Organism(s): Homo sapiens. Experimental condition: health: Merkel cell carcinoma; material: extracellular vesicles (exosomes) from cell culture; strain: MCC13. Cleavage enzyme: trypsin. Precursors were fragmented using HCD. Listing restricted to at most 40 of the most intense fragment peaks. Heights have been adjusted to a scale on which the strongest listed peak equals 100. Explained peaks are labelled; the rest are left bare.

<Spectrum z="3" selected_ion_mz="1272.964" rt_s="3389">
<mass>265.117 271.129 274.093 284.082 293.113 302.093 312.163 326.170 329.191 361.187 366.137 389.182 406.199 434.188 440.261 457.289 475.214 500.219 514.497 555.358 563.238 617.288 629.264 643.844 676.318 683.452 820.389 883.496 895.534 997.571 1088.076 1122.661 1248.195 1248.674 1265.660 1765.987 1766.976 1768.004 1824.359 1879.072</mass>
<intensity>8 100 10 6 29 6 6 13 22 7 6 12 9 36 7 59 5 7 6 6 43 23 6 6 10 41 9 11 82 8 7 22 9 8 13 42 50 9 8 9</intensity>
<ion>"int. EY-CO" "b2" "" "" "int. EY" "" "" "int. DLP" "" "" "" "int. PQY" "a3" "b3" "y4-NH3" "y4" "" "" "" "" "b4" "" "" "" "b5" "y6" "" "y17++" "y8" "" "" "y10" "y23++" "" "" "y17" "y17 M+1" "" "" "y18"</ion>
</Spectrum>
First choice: (+42.01)-VEYELSEEGDEPQYLDLPSTATSVNIPDLLPGRK
How sure: very likely, 90%
Formula: C168H262N40O61
Monoisotopic mass: 3815.8629 Da
Cleavages seen: 11 of 33
Protein match: Fibronectin (FN1, P02751)
Taxon: Homo sapiens
Precursor neutral mass: 3815.870 Da